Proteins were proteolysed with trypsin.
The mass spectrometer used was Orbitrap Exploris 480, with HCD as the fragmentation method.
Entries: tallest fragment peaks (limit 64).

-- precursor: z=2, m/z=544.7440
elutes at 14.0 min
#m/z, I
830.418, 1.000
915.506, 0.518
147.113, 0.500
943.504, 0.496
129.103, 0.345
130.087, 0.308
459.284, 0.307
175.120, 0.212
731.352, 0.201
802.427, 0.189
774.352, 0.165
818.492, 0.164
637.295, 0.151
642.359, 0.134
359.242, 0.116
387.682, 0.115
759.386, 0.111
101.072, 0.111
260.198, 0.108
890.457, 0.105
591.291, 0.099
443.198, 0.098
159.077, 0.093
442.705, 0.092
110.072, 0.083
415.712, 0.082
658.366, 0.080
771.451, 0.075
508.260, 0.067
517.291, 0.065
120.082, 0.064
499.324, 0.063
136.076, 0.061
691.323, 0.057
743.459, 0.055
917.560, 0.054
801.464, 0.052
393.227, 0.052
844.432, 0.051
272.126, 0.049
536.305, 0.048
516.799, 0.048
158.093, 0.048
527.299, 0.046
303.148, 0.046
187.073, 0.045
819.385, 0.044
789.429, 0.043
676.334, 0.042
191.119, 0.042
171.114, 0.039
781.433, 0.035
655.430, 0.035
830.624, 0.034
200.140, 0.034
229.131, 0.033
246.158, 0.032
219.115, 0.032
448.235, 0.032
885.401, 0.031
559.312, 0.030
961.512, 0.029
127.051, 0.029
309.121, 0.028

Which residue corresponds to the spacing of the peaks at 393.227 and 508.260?
Gap: 115.033 | Match: aspartate (D) | Residue mass: 115.027

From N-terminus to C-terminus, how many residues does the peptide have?
Residues: 9.

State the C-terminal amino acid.
Arginine [R].

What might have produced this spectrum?
DAQHEDAFR (almost certain)

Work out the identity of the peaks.
175.120 [y1]; 774.352 [y6]; 637.295 [y5]; 387.682 [y6^2]; 101.072 [Q immonium]; 443.198 [y7-17^2]; 159.077 [a2]; 442.705 [y7-18^2]; 110.072 [H immonium]; 508.260 [y4]; 120.082 [F immonium]; 393.227 [y3]; 158.093 [y1-17]; 187.073 [b2]; 885.401 [y7-17]

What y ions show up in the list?
y1, y3, y4, y5 and y6.